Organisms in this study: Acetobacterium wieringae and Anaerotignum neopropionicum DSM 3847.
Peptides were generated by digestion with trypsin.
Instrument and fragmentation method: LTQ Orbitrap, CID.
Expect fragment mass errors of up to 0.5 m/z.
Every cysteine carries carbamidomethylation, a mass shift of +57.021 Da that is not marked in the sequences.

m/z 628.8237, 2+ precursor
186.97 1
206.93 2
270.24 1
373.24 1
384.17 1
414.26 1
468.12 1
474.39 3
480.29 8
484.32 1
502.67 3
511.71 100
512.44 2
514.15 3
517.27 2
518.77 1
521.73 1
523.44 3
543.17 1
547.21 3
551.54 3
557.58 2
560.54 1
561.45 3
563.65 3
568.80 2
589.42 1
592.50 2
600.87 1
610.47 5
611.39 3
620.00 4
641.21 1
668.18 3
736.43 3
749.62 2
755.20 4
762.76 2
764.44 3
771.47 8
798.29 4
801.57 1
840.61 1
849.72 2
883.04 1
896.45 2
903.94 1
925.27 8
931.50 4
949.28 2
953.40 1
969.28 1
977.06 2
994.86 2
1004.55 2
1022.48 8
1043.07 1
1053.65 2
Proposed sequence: SFPGLSFIGM(+15.99)GK - 0.99
Theoretical neutral mass: 1255.6271 Da
Explained intensity: 55%
Bond coverage: 5 of 11
Order taken from the database: S1-F2, G4-L5, I8-K12
Peaks accounted for:
511.71	y10 2+
1022.48	y10
925.27	y9
620.00	p-H2O 2+
755.20	y7
668.18	y6
474.39	a5
736.43	b7